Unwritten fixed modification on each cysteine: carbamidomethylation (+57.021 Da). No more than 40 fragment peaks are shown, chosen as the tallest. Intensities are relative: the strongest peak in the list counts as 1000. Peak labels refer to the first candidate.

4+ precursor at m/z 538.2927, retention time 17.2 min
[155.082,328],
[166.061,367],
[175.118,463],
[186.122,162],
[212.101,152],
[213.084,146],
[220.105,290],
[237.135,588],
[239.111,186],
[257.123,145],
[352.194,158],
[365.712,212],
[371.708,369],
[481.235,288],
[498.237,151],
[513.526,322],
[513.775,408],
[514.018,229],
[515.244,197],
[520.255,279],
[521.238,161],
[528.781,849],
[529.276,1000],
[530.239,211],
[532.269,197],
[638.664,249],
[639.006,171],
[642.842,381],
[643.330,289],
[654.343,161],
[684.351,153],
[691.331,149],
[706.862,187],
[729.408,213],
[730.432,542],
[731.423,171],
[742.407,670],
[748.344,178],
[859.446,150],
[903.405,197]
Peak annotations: y4+ at 532.269 | y6+ +PL at 742.407 | y6++ at 371.708 | y9++ +EGK at 528.781 | y17+++ at 684.351 | y17++++ at 513.526 | b2+ +VH at 237.135 | y4-NH3+ at 515.244 | y17++++ isotope at 513.775
Sequences that fit:
1. VHLEKETKEEGKPLQQEK (highly likely)
Elemental formula: C93H156N26O32; Calculated monoisotopic mass: 2149.1379 Da; Intensity explained: 32%; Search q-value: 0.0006; Order not shown by the fragments: L3-E9, E10-K12, P13-L14, Q15-K18

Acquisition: The sample was obtained from Homo sapiens. Experimental condition: material: frontal cortex; clinical group: normal. Digested with trypsin. Acquisition details: instrument Q Exactive HF, fragmentation HCD.